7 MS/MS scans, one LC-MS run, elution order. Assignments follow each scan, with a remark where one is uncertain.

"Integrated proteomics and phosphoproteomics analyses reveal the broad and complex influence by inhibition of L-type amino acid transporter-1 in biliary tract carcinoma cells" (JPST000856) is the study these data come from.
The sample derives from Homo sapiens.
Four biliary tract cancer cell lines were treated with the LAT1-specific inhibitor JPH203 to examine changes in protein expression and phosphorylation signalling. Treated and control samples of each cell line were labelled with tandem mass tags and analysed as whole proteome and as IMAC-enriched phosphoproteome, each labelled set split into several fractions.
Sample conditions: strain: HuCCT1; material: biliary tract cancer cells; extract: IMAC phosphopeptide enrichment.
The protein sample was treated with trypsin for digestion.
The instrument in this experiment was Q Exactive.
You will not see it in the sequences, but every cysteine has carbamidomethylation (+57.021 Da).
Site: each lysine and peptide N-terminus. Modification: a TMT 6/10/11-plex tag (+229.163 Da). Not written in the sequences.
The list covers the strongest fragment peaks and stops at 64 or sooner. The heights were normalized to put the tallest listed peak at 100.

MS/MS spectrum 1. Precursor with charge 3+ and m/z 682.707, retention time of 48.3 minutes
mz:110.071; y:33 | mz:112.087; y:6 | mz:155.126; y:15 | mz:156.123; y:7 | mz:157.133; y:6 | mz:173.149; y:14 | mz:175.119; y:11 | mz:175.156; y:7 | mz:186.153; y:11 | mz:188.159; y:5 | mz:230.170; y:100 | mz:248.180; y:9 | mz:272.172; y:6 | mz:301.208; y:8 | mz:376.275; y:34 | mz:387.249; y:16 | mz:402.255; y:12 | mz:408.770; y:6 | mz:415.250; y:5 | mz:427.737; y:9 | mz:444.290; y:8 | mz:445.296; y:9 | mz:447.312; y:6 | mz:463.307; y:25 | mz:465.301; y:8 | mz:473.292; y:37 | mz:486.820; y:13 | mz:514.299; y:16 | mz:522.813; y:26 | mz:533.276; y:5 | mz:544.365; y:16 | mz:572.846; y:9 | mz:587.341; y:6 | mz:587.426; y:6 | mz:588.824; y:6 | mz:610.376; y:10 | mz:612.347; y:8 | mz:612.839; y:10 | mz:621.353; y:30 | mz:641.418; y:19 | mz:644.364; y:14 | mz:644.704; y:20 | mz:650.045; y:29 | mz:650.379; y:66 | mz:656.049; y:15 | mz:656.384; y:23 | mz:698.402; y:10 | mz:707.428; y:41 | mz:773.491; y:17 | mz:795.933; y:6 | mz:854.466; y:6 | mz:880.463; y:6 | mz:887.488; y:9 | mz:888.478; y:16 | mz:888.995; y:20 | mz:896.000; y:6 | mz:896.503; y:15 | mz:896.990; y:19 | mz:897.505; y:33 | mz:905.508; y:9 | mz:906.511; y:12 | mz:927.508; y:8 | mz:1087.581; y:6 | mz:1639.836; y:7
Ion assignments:
376.275: y1 +K
463.307: y2 +S
610.376: y3 +F
707.428: y4 +P
587.426: b1 +K
773.491: b3 +AD
387.249: b3^2
465.301: b4^2 +R
522.813: b5^2 +D
445.296: y2-H2O
514.299: b5-NH3^2
621.353: b7-H3PO4^2
650.045: prec-H3PO4^3
112.087: immonium R-NH3
230.170: tag ion
650.379: prec-H3PO4^3 M+1
Match: KADRDQS(+79.97)PFSK (almost certain)
Modified residues: phosphorylation on S7 | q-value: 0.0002 | Protein: Peptidyl-prolyl cis-trans isomerase G (PPIG, Q13427) | Position in protein: 681-691 | Organism: Homo sapiens | Order taken from the database: A2-D3, Q6-S7

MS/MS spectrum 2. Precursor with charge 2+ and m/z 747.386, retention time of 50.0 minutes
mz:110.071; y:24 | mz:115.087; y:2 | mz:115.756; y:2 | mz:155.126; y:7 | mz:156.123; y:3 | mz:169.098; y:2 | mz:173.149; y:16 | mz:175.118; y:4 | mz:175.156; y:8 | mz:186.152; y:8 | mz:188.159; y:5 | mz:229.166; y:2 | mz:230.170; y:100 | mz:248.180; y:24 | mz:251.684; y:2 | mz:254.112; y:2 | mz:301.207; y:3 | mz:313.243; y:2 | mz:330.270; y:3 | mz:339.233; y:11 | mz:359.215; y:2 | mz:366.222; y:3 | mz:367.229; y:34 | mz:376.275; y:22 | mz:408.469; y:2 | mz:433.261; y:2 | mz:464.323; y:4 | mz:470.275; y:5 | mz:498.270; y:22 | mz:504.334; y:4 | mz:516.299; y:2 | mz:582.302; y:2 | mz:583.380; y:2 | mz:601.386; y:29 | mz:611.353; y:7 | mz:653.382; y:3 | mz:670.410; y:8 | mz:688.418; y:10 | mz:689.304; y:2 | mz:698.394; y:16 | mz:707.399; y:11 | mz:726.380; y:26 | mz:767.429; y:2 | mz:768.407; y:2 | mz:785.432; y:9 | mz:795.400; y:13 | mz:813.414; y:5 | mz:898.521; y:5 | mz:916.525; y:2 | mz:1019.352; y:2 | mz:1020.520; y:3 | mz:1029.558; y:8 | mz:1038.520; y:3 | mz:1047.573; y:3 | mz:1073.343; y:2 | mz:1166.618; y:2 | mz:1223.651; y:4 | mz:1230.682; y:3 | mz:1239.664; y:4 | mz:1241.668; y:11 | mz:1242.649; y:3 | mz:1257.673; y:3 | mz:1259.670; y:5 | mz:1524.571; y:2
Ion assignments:
376.275: y1 +K
504.334: y2 +Q
601.386: y3 +P
367.229: b1 +H
498.270: b2 +M
611.353: b3 +L
726.380: b4 +D
583.380: y3-H2O
670.410: y4-H3PO4
785.432: y5-H3PO4
898.521: y6-H3PO4
1029.558: y7-H3PO4
795.400: b5-H3PO4
1020.520: b7-H3PO4
339.233: a1
470.275: a2
698.394: prec-H3PO4^2
110.071: immonium H
230.170: tag ion
Match: HMLDS(+79.97)PQK (almost certain)
Modified residues: phosphorylation on S5 | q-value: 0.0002 | Protein: SMC5-SMC6 complex localization factor protein 2 (SLF2, Q8IX21) | Position in protein: 64-71 | Organism: Homo sapiens | Order taken from the database: none

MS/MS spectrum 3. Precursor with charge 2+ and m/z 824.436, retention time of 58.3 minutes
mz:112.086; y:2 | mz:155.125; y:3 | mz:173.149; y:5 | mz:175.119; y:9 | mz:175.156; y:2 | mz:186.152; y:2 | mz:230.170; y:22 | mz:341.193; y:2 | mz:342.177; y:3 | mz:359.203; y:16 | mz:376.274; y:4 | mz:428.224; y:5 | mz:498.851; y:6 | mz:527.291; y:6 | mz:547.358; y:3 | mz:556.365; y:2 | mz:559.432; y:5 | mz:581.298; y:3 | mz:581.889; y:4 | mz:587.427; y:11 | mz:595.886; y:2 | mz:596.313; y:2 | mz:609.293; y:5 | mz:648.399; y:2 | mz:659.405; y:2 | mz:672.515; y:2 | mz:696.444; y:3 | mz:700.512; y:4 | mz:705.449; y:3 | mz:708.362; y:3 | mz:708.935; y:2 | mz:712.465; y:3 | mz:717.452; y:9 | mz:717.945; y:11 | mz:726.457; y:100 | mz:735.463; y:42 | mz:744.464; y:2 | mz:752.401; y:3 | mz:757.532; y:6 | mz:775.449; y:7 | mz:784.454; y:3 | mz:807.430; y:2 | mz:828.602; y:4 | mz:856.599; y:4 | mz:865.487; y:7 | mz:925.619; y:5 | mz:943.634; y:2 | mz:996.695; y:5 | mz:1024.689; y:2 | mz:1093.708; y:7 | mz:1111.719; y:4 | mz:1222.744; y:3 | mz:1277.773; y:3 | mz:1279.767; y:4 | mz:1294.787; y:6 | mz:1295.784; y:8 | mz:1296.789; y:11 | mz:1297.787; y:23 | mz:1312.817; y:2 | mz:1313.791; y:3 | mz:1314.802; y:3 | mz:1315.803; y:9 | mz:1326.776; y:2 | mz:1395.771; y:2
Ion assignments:
175.119: y1 +R
359.203: y3 +PS
587.427: b1 +K
700.512: b2 +L
757.532: b3 +G
856.599: b4 +V
341.193: y3-H2O
342.177: y3-NH3
428.224: y4-H3PO4
527.291: y5-H3PO4
925.619: b5-H3PO4
1024.689: b6-H3PO4
559.432: a1
672.515: a2
828.602: a4
775.449: prec-H3PO4^2
112.086: immonium R-NH3
230.170: tag ion
Match: KLGVS(+79.97)VS(+79.97)PSR (highly likely)
Modified residues: phosphorylation on S5 and phosphorylation on S7 | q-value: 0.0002 | Protein: Zinc finger CCCH domain-containing protein 18 (ZC3H18, Q86VM9) | Position in protein: 528-537 | Organism: Homo sapiens | Order taken from the database: S5-S7, P8-S9

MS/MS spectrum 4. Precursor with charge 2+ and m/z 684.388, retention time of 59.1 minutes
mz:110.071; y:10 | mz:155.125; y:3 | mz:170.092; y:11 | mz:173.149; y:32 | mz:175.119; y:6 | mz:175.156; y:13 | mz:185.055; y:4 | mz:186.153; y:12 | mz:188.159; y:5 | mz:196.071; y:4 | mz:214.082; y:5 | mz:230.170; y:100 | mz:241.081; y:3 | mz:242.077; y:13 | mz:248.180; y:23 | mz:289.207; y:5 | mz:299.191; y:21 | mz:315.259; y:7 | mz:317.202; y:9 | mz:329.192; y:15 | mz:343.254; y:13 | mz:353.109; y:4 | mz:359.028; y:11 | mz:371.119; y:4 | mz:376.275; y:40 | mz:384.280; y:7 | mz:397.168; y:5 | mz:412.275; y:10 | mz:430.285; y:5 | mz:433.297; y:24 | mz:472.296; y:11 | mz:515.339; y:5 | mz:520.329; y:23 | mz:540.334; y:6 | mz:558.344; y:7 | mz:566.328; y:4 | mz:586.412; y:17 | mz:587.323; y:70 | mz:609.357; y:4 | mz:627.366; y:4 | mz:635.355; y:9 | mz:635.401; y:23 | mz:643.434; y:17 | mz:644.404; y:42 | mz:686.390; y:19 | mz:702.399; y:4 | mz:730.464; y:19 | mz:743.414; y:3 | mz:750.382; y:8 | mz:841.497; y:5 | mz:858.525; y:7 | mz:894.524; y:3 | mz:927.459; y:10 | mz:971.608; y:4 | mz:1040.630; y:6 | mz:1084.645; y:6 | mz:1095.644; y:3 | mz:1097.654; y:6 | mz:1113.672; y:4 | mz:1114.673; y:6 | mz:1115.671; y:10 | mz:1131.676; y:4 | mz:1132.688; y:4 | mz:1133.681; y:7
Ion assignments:
376.275: y1 +K
586.412: y3 +PL
643.434: y4 +G
730.464: y5 +S
858.525: y6 +Q
971.608: y7 +I
397.168: b1 +S(+79.97)
841.497: y6-NH3
412.275: b2-H3PO4
540.334: b3-H3PO4
627.366: b4-H3PO4
894.524: b7-H3PO4
635.401: prec-H3PO4^2
230.170: tag ion
Match: S(+79.97)IQSGPLK (almost certain)
Modified residues: phosphorylation on S1 | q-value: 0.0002 | Protein: MICOS complex subunit MIC60 (IMMT, Q16891) | Position in protein: 103-110 | Organism: Homo sapiens | Order taken from the database: P6-L7

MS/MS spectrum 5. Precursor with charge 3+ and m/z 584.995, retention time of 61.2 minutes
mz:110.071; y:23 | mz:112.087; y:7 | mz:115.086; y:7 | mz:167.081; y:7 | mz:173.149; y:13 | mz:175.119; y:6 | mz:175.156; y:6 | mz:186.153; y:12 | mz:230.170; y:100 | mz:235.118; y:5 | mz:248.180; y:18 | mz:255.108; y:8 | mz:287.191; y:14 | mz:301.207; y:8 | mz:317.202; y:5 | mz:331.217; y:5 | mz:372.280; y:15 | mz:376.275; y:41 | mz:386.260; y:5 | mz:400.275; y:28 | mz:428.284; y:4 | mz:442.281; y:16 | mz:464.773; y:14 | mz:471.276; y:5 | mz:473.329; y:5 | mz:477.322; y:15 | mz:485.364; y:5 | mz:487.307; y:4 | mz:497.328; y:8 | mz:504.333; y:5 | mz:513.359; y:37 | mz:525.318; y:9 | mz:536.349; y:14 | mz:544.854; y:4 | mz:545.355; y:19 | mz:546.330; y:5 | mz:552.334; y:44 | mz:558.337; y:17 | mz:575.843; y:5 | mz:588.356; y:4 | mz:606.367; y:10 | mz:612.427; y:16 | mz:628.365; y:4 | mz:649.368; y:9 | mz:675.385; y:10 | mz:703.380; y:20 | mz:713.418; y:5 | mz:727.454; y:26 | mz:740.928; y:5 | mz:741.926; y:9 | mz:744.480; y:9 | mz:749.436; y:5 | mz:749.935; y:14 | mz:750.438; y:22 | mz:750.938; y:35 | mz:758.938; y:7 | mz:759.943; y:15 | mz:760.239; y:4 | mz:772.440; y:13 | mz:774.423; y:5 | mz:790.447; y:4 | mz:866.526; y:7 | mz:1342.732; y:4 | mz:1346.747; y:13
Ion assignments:
376.275: y1 +K
477.322: y2 +T
606.367: y3 +E
287.191: b1 +G
400.275: b2 +L
513.359: b3 +L
612.427: b4 +V
727.454: b5 +D
442.281: b6^2 +R
588.356: y3-H2O
675.385: y4-H3PO4
772.440: y5-H3PO4
464.773: y6-H3PO4^2
628.365: y9-H3PO4^2
866.526: b6-NH3
525.318: b8-H3PO4^2
372.280: a2
485.364: a3
552.334: prec-H3PO4^3
112.087: immonium R-NH3
230.170: tag ion
Match: GLLVDRPS(+79.97)ETK (almost certain)
Modified residues: phosphorylation on S8 | Protein: Apoptotic chromatin condensation inducer in the nucleus (ACIN1, Q9UKV3) | Position in protein: 1097-1107 | Organism: Homo sapiens | Order taken from the database: P7-S8

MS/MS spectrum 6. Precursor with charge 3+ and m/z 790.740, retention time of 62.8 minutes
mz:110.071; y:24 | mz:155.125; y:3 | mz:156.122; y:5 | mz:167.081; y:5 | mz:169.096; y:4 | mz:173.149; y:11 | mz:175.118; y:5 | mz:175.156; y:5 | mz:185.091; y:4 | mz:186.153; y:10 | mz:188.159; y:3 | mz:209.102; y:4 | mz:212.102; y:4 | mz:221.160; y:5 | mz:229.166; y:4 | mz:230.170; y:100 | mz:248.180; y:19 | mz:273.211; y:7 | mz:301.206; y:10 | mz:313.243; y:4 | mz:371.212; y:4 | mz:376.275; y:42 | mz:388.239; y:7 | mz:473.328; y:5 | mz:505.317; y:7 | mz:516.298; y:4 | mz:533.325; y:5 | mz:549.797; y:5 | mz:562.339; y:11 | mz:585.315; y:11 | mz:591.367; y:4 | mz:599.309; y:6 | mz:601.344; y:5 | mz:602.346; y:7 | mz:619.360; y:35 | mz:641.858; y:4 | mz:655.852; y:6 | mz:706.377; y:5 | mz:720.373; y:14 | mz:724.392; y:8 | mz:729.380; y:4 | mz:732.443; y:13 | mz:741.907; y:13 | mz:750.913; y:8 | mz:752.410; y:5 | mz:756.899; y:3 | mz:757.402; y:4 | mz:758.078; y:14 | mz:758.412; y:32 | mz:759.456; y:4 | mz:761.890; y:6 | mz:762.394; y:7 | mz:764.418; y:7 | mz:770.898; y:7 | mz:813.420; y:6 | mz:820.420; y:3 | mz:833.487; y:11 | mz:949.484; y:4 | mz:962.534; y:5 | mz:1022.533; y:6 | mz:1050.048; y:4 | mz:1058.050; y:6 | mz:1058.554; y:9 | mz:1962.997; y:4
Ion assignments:
376.275: y1 +K
505.317: y2 +E
562.339: y3 +G
619.360: y4 +G
732.443: y5 +L
833.487: y6 +T
962.534: y7 +E
301.206: b1 +A
388.239: b2 +S
516.298: b3 +Q
601.344: y4-H2O
757.402: y13-H2O^2
585.315: b4-H3PO4
371.212: b5-H3PO4^2
599.309: b10-H3PO4^2
655.852: b11-H3PO4^2
720.373: b12-H3PO4^2
770.898: b13-H3PO4^2
273.211: a1
758.078: prec-H3PO4^3
230.170: tag ion
758.412: prec-H3PO4^3 M+1
Match: ASQS(+79.97)RPNSSALETLGGEK (more likely than not); ASQSRPNSS(+79.97)ALETLGGEK (less likely); ASQSRPNS(+79.97)SALETLGGEK (less likely)
Protein: Serine/threonine-protein kinase 10 (STK10, O94804) | Position in protein: 447-464 | Organism: Homo sapiens

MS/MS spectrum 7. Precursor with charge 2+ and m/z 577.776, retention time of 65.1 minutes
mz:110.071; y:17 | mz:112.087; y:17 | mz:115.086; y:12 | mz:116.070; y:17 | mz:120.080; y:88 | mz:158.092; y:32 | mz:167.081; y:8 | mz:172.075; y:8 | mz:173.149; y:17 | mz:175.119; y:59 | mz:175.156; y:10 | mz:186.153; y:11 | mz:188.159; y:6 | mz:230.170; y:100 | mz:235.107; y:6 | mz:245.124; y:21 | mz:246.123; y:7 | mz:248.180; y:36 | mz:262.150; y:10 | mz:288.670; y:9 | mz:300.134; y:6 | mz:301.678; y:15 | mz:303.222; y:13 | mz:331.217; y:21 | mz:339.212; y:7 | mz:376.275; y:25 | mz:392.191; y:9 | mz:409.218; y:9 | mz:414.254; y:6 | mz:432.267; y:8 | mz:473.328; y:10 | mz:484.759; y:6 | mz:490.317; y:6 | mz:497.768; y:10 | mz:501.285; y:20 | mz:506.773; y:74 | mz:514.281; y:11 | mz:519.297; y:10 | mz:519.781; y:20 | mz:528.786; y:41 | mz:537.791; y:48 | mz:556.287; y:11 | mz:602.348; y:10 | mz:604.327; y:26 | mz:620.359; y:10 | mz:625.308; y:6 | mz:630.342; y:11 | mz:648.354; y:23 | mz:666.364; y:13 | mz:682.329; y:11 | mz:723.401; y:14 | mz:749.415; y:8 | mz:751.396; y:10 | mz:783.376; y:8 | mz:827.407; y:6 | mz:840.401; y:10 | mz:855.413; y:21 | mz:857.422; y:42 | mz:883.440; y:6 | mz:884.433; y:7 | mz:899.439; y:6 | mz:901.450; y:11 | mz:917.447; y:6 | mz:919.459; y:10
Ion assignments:
175.119: y1 +R
262.150: y2 +S
409.218: y3 +F
556.287: y4 +F
331.217: b1 +T
432.267: b2 +T
158.092: y1-NH3
245.124: y2-NH3
392.191: y3-NH3
625.308: y5-H3PO4
414.254: b2-H2O
501.285: b3-H3PO4
648.354: b4-H3PO4
303.222: a1
528.786: prec-H3PO4^2
112.087: immonium R-NH3
120.080: immonium F
230.170: tag ion
Match: TTS(+79.97)FFSR (almost certain)
Modified residues: phosphorylation on S3 | Protein: FERM domain-containing protein 8 (FRMD8, Q9BZ67) | Position in protein: 437-443 | Organism: Homo sapiens | Order taken from the database: none